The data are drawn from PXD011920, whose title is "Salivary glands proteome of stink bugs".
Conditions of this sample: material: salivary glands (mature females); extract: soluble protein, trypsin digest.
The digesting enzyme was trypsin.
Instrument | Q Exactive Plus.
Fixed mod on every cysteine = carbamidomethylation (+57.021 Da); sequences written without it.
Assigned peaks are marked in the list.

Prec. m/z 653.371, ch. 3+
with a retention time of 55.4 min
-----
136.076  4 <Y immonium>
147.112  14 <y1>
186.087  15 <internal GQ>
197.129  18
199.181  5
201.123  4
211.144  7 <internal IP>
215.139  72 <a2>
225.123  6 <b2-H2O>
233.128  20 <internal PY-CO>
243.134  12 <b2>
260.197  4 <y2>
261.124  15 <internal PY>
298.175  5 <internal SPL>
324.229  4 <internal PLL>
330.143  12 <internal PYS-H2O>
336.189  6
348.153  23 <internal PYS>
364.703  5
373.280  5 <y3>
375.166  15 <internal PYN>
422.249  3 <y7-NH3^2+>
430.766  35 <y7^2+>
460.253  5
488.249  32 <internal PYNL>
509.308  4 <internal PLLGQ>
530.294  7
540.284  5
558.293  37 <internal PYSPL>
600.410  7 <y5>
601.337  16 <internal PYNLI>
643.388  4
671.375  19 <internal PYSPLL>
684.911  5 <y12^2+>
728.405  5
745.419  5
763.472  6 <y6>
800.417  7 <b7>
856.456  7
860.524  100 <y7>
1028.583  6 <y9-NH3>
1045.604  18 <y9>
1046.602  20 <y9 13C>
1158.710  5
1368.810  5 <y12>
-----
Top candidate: EIPYSPLLGQPYNLIIK - 99%
Modified residues: none; Chemical formula: C94H148N20O25; Calculated mass: 1957.0925 Da; Bond coverage: 10 of 16; Residues the ladder does not order: E1-I2, P3-S5, P6-L7, G9-Q10, N13-L14